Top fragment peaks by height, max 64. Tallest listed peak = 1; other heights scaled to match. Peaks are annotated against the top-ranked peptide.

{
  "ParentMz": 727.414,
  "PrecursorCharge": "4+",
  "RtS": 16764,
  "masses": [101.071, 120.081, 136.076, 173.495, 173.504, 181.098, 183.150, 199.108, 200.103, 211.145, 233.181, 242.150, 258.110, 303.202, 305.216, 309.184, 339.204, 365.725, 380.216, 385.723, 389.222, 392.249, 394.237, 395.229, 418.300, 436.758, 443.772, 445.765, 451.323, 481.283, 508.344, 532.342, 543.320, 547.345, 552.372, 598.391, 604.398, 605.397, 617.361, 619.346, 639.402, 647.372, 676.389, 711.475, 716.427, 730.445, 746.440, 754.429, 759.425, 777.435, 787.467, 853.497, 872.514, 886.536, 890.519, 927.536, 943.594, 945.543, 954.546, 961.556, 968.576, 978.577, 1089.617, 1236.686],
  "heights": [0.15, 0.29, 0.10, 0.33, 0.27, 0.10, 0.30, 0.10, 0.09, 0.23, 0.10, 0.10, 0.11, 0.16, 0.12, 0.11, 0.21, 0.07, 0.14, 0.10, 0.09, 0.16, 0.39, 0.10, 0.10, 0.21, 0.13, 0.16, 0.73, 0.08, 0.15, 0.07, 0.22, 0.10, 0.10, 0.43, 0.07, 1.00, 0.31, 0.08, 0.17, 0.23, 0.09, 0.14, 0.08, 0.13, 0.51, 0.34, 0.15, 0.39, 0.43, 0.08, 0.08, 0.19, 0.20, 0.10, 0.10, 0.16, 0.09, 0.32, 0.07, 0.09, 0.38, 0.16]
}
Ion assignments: 101.07 = Q immonium | 242.15 = AGL internal | 305.22 = cleaved tag | 339.20 = PQL internal | 392.25 = b1 | 451.32 = y1 | 552.37 = y2 | 617.36 = b3 | 639.40 = y3 | 730.45 = b4 | 754.43 = y4 | 787.47 = b5 | 853.50 = y5 | 886.54 = b6 | 954.55 = y6
Ranked matches: {"(+304.21)-SPQLGVQAGLEPILSSATVDSTK(+304.21)": "very high, 99%"}
Molecular formula: C115[13C]14H218N28[15N]4O42
Matched intensity: 26%
Backbone bonds with an ion: 11 of 22
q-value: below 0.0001
Protein match: Ankyrin repeat and LEM domain-containing protein 2 (Ankle2, Q6P1H6)
Position in protein: 820-842
Protein's organism: Mus musculus
Order not fixed by the main ion series: P2-Q3, Q7-A17

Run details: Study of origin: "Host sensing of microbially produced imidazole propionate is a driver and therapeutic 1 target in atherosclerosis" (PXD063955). Species sampled: Mus musculus. The proteins underwent trypsin digestion. Note that the data were acquired on Orbitrap Fusion with HCD fragmentation.